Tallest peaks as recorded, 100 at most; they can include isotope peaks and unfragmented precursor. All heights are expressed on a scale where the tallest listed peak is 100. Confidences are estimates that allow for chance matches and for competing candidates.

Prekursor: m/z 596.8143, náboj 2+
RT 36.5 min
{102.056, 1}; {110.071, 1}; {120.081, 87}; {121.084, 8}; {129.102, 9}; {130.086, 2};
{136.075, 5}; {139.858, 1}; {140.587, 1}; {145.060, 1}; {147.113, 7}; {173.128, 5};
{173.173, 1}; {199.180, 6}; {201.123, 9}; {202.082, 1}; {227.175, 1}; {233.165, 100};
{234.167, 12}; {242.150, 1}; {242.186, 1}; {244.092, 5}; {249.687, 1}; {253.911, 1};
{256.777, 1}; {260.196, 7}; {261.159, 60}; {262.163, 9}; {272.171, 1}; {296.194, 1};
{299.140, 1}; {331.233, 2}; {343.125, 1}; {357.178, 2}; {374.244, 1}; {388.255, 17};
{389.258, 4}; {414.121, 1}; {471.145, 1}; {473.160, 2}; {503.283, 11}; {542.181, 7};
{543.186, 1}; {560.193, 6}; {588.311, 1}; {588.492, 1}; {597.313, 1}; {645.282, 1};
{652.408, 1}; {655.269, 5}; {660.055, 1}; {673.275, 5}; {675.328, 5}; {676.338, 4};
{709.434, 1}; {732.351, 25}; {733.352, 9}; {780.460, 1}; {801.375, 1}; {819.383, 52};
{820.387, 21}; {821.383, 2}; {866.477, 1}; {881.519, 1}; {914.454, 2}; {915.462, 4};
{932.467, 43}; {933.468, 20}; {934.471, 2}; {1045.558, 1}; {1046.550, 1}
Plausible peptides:
1) FLLSGGDDGALK, probability 99%
Calculated monoisotopic mass: 1191.6136 Da
Precursor mass error: +0.4 ppm
Explained intensity: 90%
Bond coverage: 10 of 11
Protein match: Glutamate-rich WD repeat-containing protein 1 (GRWD1, Q9BQ67)
Location: 322-333
Protein's organism: Homo sapiens
Order not shown by the fragments: G6-D7
Assigned peaks: a2 at 233.165, F immonium at 120.081, b2 at 261.159, y9 at 819.383, y10 at 932.467, y8 at 732.351, y9+i at 820.387, y10+i at 933.468, y4 at 388.255, a2+i at 234.167, y5 at 503.283, b2+i at 262.163, y8+i at 733.352, internal LS at 201.123, y1-H2O at 129.102, F immonium+i at 121.084, y1 at 147.113, y2 at 260.196, internal LL-CO at 199.180, y7 at 675.328, internal DGA at 244.092, internal LS-CO at 173.128, y4+i at 389.258, y7+i at 676.338, y10-H2O at 914.454, y1-NH3 at 130.086, y10+2i at 934.471, y9+2i at 821.383, y3 at 331.233, internal DGAL at 357.178, y9-H2O at 801.375, b3 at 374.244, y11 at 1045.558, internal LL at 227.175, y2-H2O at 242.186, internal GAL at 242.150, internal SG at 145.060, internal SGG at 202.082

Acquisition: In terms of species, the sample is from Homo sapiens. Conditions of this sample: run type: fraction series; strain: HCCLM3; material: cells; health: hepatocellular carcinoma; method: Q Exactive, data-dependent LC-MS/MS. These are HCD spectra.